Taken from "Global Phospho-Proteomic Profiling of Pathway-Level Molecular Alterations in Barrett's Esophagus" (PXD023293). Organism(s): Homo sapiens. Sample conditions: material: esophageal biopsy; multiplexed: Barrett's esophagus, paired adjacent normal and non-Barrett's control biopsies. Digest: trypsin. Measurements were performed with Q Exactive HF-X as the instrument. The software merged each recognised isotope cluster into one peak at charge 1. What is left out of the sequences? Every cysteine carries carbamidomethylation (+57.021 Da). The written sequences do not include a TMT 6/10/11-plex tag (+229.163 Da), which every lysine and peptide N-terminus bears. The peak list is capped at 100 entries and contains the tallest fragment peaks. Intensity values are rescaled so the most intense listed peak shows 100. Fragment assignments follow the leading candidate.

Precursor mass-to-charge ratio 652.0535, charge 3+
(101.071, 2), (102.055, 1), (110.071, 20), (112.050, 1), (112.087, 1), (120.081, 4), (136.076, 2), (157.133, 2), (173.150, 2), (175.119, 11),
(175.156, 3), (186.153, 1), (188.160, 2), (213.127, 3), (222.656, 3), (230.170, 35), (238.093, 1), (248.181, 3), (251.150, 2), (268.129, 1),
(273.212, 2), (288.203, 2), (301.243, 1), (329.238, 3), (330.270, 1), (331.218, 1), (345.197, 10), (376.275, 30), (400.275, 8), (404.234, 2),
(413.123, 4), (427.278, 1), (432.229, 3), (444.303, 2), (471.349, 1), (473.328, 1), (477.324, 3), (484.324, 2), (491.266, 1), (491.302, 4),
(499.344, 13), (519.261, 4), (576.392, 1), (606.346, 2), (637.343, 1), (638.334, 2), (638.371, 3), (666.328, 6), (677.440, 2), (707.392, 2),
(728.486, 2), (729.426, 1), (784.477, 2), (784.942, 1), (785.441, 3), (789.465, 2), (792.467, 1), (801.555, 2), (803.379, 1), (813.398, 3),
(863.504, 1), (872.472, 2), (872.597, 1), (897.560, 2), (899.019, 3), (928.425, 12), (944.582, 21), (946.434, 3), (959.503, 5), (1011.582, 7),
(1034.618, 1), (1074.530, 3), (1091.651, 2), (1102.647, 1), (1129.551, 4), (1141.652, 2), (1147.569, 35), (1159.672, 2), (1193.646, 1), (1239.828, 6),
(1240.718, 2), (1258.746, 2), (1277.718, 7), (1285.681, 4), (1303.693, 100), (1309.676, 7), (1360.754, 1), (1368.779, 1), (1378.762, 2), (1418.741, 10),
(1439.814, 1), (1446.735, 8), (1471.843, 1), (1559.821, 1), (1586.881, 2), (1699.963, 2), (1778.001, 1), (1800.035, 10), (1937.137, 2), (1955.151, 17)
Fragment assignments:
376.28: y1
477.32: y2
576.39: y3
677.44: y4
792.47: y5
863.50: y6
944.58: b4
1091.65: b5
1277.72: b7
1378.76: b8
789.47: y10-H2O++
1360.75: b8-H2O
331.22: a1
801.56: a3
102.06: immonium E
120.08: immonium F
230.17: intact tag
Putative peptide: EKIDFADTVTK
Confidence: 0.90
Other possibilities: none
PTMs: only the fixed ones
Elemental formula: C80[13C]12H151N16[15N]3O26
Monoisotopic mass: 1953.1391 Da
Mass error: -0.2 ppm
Explained intensity: 22%
Backbone bonds with an ion: 7 of 10
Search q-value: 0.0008
Protein match: Unconventional myosin-Ie (MYO1E, Q12965)
Protein positions: 762-772
Species: Homo sapiens
Measured neutral mass: 1953.139 Da
Residues the ladder does not order: E1-D4